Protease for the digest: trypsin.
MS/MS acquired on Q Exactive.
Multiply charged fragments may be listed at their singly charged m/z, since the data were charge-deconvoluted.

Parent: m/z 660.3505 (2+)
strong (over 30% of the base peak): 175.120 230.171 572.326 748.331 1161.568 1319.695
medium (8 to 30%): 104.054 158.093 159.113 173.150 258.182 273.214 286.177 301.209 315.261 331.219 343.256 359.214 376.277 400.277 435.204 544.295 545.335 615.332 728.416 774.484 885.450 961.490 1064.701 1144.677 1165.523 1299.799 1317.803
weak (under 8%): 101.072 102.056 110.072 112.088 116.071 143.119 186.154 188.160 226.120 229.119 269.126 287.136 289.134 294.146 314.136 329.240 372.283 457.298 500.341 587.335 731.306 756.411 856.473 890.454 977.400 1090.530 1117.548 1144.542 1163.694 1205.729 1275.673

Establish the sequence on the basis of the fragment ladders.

At charge 2+, a precursor m/z of 660.3505 gives a neutral mass of 1318.686 Da.

Reading from the C-terminal end, the y series starts at water plus a proton (19.018):
y1 175.120: +156.102 = R
y? 890.454: +715.334 = a gap that this step does not resolve
y? 961.490: +71.036 = A
Interval from the last y ion to the full peptide (MH+): 358.20 = E with the terminal +229.16

b-ion ladder, read starting at the N-terminus, from a single proton (1.007):
b1 359.214: +358.207 = E with the terminal +229.16
b3 544.295: +185.081 = possibly A + N, or G + Q (order not shown)
b4 615.332: +71.037 = A
b5 728.416: +113.084 = L/I
b6 856.473: +128.057 = Q

Given the precursor mass, the b ion at 544.295 and the y ion at 890.454 break bonds that are 114.05 apart: N
Given the precursor mass, the b ion at 856.473 and the y ion at 175.120 break bonds that are 289.11 apart: a gap that this step does not resolve

Partial sequence: (+229.16)-EANALQ[289.11]R. L stands for leucine or isoleucine, which have the same mass.

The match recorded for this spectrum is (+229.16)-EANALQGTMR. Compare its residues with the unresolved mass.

GTM accounts for the 289.11 gap (calc. 289.110).
Whole peptide: calculated 1318.687 Da, measured 1318.686.

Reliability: 99%
Fragment assignments: imm Q 101.072, imm E 102.056, imm M 104.054, imm R-NH3 112.088, y1-NH3 158.093, y1 175.120, cleaved tag 230.171, y2-NH3 289.134, a1 331.219, b1 359.214, b3 544.295, a4 587.335, b4 615.332, b5 728.416, b6 856.473, y8 890.454, y9 961.490, p 1319.695